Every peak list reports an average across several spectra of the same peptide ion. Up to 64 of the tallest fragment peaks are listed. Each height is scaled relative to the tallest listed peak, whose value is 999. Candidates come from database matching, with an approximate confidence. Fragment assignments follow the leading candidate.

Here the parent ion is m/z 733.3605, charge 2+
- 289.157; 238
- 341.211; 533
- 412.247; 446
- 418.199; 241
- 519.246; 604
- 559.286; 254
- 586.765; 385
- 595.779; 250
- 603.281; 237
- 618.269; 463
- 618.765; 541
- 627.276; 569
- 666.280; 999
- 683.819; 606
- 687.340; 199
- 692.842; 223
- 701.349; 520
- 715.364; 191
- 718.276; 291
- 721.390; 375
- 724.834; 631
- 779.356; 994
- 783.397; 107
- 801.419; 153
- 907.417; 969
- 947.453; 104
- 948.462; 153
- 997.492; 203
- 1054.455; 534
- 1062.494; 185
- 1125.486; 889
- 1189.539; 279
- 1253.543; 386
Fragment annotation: y2 at 289.157, y3 at 418.199, y4 at 519.246, y5 at 666.280, y6 at 779.356, y7 at 907.417, y8 at 1054.455, y9 at 1125.486, y10 at 1253.543, y10(2+) at 627.276, y11(2+) at 683.819, b3 at 341.211, b4 at 412.247, b5 at 559.286, b6 at 687.340, b8 at 947.453, y6-64 at 715.364, y10-64 at 1189.539, y10-18(2+) at 618.269, y10-17(2+) at 618.765, b7-17 at 783.397, prec-64(2+) at 701.349, prec-17(2+) at 724.834
Proposed peptides:
1. VLQAM[Oxidation]QLM[Oxidation]TENR: near certain, 99%
Mods: oxidation on M5 and oxidation on M8
Molecular formula: C59H104N18O21S2
Explained intensity: 82%
Order taken from the database: N11-R12

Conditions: In terms of species, the sample is from Zea mays. Which fragmentation method? CID.